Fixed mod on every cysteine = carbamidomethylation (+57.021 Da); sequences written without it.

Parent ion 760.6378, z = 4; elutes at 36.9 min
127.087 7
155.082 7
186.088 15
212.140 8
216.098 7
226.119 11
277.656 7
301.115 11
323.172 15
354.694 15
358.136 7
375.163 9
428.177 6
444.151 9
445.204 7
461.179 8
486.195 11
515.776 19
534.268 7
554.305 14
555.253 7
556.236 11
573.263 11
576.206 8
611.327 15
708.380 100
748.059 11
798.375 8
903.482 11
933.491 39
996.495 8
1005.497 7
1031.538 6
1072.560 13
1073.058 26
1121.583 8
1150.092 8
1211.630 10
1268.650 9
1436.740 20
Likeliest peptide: QTSQQPAGPPAQQRPPPQ[Deamidated]GGPPQPGPGPQR - 0.30; alternatively QTSQQPAGPPAQQ[Deamidated]RPPPQGGPPQPGPGPQR - 0.25; alternatively QTSQQPAGPPAQ[Deamidated]QRPPPQGGPPQPGPGPQR - 0.25; alternatively other - 0.20
Too few site-determining ions to place the modification firmly.
Measured neutral mass: 3038.522 Da
Labelled peaks under the best match: int GP-CO 127.087, int GP 155.082, int SQ 216.098, int QP 226.119, y5++ 277.656, int PPQ 323.172, y7++ 354.694, b4-NH3 428.177, b4 445.204, y10++ 515.776, int PQPGPG 534.268, y5 554.305, b5-H2O 555.253, b5-NH3 556.236, b5 573.263, y6 611.327, y7 708.380, y22+++ 748.059, b8 798.375, y9 933.491, b20-H2O++ 996.495, b20++ 1005.497, y21++ 1073.058, y22++ 1121.583, y23++ 1150.092

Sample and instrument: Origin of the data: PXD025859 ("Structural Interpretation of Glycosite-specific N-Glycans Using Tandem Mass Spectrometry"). Sample details: organism: Mus musculus; material: brain; treatment: hexosaminidase. The digestion used trypsin. How were the spectra acquired? On Orbitrap Fusion Lumos, using HCD.